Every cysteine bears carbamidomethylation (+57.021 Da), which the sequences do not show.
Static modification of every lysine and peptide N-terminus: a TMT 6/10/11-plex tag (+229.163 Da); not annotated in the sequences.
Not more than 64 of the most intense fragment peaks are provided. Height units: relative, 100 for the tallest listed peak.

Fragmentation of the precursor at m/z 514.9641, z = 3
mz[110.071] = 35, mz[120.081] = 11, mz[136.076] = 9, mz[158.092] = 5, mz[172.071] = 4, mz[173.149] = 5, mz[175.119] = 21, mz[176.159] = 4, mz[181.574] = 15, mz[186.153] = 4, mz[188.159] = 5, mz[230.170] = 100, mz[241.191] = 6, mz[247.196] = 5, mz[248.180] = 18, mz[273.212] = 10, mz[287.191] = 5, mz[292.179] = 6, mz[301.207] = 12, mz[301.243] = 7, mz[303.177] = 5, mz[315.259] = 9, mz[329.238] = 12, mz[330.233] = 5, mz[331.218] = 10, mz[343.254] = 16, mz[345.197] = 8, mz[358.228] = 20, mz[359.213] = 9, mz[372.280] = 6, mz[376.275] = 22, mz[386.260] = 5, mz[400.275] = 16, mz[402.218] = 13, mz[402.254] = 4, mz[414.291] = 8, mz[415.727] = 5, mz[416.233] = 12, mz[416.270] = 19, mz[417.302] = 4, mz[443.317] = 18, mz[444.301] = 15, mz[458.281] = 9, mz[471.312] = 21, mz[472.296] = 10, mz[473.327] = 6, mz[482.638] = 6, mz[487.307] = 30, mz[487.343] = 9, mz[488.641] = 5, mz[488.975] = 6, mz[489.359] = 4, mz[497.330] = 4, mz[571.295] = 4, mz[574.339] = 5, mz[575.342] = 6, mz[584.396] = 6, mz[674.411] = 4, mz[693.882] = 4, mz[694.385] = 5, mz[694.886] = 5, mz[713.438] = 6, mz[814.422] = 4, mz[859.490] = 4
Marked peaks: y1+ +R 175.119; y2+ +Q 303.177; y6++ 415.727; b1+ +Q 358.228; b2+ +L 471.312; b3+ +L 584.396; b4+ +E 713.438; y1-NH3+ 158.092; y4-NH3+ 571.295; a1+ 330.233; a2+ 443.317; intact tag 230.170
Potential peptides:
* QLLEELERQR (prob. 99%)
PTMs: only the fixed ones | Precursor mass error: -1.5 ppm | Matched intensity: 31% | Protein match: Arginine and glutamate-rich protein 1 (Arglu1, Q3UL36) | Residues: 169-178 | Protein's organism: Mus musculus

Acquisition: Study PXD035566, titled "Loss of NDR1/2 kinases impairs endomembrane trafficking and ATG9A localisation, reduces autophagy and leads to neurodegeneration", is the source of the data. The sample originates from Mus musculus. Conditions of this sample: strain: C57BL/6J background; material: hippocampus; time: postnatal day 20; extract: total proteome (phospho-enrichment flow-through), high-pH reversed-phase fraction; tmt mix: 5 control and 5 Ndr1/2 double knockout hippocampi; fraction: high-pH fraction 4. Proteins were proteolysed with trypsin. MS/MS on Orbitrap Eclipse, fragmentation by HCD.